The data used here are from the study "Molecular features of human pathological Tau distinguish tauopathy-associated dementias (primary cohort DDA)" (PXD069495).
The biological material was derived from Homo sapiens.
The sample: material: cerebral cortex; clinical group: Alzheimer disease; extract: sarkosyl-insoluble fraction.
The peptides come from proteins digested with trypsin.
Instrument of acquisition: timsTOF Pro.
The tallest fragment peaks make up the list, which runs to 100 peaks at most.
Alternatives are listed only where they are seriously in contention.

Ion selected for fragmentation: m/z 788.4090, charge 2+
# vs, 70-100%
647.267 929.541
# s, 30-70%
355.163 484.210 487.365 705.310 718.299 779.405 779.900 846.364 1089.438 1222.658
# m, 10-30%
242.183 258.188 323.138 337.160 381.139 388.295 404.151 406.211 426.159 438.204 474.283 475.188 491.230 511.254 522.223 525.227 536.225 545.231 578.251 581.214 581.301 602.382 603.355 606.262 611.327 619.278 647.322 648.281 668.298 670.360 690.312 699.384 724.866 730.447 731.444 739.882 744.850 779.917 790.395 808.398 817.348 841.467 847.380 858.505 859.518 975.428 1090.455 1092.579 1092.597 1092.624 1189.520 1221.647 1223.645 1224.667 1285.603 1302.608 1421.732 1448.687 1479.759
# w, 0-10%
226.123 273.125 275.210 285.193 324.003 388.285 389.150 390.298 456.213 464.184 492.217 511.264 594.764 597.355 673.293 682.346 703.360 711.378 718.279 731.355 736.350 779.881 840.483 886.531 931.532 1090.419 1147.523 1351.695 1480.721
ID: PGAEEYAQQDVLKK
Certainty: confident
Elemental formula: C69H110N18O24 | Calculated mass: 1574.7940 Da | Precursor mass error: +6.0 ppm | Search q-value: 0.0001 | Source protein: 2',3'-cyclic-nucleotide 3'-phosphodiesterase (CNP, P09543) | Taxon: Homo sapiens | Termini: one end was not made by the enzyme | Order not shown by the fragments: none
Annotated peaks:
y8	929.54
b6	647.27
b4	355.16
b10	1089.44
b7	718.30
b5	484.21
precursor-NH3^2+	779.90
precursor-H2O^2+	779.41
b8	846.36
y4	487.37
y10 iso1	1222.66
y13^2+	739.88
y5	602.38
a7	690.31
y10	1221.65
y9	1092.60
y7	858.51
a6	619.28
y3	388.30
y6	730.45
y10^2+	611.33
y12	1421.73
y7-NH3	841.47
b3	226.12
y7-H2O	840.48
y13-NH3^2+	731.36
y12^2+	711.38
y2	275.21
a5	456.21